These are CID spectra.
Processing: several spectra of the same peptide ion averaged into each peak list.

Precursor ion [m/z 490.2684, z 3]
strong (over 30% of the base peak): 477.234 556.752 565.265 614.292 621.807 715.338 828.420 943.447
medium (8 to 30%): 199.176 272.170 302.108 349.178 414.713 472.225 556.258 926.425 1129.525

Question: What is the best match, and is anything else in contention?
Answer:
* LIIWDLTHQSSR | 0.99

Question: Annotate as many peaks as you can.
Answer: 349.178 [y3]; 477.234 [y4]; 614.292 [y5]; 715.338 [y6]; 828.420 [y7]; 414.713 [y7++]; 943.447 [y8]; 472.225 [y8++]; 1129.525 [y9]; 565.265 [y9++]; 621.807 [y10++]; 926.425 [y8-NH3]; 556.258 [y9-H2O++]; 556.752 [y9-NH3++]; 199.176 [a2]; 302.108 [int. WD]

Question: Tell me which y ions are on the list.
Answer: y3, y4, y5, y6, y7, y8, y9 and y10.

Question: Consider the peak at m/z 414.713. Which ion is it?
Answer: m/z: 414.713 | Ion: y7++ | Description: the last 7 residues (LTHQSSR), charge 2+